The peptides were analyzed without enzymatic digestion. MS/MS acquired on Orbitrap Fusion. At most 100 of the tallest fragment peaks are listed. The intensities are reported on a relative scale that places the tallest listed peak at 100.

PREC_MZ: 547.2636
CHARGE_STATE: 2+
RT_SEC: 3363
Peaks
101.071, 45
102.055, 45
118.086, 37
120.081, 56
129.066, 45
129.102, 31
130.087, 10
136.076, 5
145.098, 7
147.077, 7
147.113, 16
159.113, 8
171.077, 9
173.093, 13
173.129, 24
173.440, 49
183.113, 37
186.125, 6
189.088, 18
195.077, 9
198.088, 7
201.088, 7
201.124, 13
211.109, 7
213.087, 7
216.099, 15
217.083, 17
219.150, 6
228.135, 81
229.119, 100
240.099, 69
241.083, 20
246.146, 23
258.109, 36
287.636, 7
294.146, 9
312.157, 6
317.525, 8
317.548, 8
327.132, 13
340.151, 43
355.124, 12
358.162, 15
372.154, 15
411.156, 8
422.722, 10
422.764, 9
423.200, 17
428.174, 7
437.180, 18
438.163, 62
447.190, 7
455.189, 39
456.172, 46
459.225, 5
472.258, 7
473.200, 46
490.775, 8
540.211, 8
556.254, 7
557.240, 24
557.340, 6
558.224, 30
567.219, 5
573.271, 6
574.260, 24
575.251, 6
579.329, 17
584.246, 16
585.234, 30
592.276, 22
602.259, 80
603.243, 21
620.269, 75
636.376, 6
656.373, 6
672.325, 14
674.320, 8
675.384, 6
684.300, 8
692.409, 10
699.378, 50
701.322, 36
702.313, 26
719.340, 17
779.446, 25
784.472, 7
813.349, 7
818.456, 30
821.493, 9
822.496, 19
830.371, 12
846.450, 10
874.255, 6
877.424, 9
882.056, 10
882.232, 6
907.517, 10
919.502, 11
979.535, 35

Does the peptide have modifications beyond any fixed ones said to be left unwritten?
No reportable modification.

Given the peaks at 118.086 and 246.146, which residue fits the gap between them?
The difference is 128.060, which corresponds to glutamine (Q), residue mass 128.059.

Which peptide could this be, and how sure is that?
QENTFVEQV, near certain, 99%

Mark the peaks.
{"118.09": "y1", "246.15": "y2", "258.11": "b2", "372.15": "b3", "473.20": "b4", "620.27": "b5", "719.34": "b6", "228.14": "y2-H2O", "229.12": "y2-NH3", "358.16": "y3-NH3", "240.10": "b2-H2O", "241.08": "b2-NH3", "355.12": "b3-NH3", "455.19": "b4-H2O", "456.17": "b4-NH3", "602.26": "b5-H2O", "603.24": "b5-NH3", "701.32": "b6-H2O", "702.31": "b6-NH3", "830.37": "b7-H2O", "101.07": "a1", "592.28": "a5", "102.06": "imm(E)", "120.08": "imm(F)"}

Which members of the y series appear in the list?
y1 and y2.

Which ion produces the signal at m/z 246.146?
m/z 246.146 is due to y2, that is, the last 2 residues (QV), charge 1+.

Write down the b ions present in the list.
b2, b3, b4, b5 and b6.